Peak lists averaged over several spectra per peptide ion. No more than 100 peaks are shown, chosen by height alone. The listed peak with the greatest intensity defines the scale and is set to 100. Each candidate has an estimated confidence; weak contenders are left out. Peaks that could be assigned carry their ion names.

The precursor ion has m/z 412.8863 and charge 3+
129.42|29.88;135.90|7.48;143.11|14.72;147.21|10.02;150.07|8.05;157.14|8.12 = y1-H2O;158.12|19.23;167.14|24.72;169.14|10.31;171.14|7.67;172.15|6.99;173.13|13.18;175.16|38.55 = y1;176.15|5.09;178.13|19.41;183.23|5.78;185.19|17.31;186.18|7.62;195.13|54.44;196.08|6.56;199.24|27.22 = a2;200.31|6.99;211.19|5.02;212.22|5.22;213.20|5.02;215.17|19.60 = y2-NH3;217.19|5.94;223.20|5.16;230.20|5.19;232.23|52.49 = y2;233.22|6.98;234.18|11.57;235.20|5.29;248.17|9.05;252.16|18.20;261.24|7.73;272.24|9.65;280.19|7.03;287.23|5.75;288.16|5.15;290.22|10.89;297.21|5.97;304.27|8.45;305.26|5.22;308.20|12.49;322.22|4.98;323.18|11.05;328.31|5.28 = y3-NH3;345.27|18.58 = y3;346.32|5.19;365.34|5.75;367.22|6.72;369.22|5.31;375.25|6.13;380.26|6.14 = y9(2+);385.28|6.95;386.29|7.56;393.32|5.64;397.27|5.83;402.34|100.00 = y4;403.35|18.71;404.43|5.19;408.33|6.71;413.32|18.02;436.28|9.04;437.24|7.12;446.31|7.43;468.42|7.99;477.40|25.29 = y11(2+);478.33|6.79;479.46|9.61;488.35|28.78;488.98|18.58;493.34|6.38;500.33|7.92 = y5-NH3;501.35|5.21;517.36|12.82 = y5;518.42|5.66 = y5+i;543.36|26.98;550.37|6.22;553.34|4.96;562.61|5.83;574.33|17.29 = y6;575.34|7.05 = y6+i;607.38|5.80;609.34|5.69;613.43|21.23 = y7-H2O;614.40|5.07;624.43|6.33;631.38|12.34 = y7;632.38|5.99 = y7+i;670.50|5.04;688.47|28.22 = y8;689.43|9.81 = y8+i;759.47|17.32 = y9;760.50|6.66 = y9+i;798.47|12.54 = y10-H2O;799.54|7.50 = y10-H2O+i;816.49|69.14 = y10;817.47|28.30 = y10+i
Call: LLGHGAGGGDGLGR - confident
PTMs: none | Calculated mass: 1235.6371 Da | Intensity explained: 44% | Cleavages seen: 11 of 13 | Residues whose order the peaks leave open: L1-G3

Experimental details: Species of origin: Zea mays. The method of fragmentation was HCD. MS2 resolution: low (0.5 m/z tolerance).